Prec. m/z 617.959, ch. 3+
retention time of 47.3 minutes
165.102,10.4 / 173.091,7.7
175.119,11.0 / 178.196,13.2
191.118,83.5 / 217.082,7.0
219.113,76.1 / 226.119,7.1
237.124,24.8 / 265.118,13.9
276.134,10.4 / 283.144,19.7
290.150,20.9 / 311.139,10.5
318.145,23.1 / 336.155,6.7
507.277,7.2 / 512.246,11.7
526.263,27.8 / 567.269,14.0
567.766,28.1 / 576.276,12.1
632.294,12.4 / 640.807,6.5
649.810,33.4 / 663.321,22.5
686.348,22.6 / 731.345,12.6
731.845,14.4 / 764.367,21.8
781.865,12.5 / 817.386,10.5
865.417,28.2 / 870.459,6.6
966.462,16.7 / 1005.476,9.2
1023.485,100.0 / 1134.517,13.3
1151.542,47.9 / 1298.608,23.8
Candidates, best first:
1. FAATYFQGTTTHSYTR - near certain
Modifications: none; Chemical formula: C84H118N22O26; Monoisotopic mass: 1850.8588 Da; Explained intensity: 90%; Protein: Unconventional myosin-VIIa (MYO7A, Q13402); Location: 1004-1019; Observed mass: 1850.855 Da
Fragment ions: {"int(AT)": 173.091, "y1+": 175.119, "a2+": 191.118, "b2+": 219.113, "int(TY-CO)": 237.124, "int(TY)": 265.118, "int(FQ)": 276.134, "int(YF-CO)": 283.144, "b3+": 290.150, "int(YF)": 311.139, "int(ATY-H2O)": 318.145, "int(ATY)": 336.155, "y9++": 512.246, "y4+": 526.263, "y10-H2O++": 567.269, "y10-NH3++": 567.766, "y10++": 576.276, "y11-H2O++": 640.807, "y11++": 649.810, "y5+": 663.321, "y12++": 731.345, "y12++ iso1": 731.845, "y6+": 764.367, "y13++": 781.865, "y14++": 817.386, "y7+": 865.417, "y8+": 966.462, "y9-H2O+": 1005.476, "y9+": 1023.485, "y10-NH3+": 1134.517, "y10+": 1151.542, "y11+": 1298.608}

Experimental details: Sample species: Homo sapiens. The sample: material: retinal pigment epithelium, organelle-enriched fraction; clinical group: no AMD (Minnesota Grading System stage 1). The peptides result from digestion with trypsin. MS used: Orbitrap Fusion Lumos.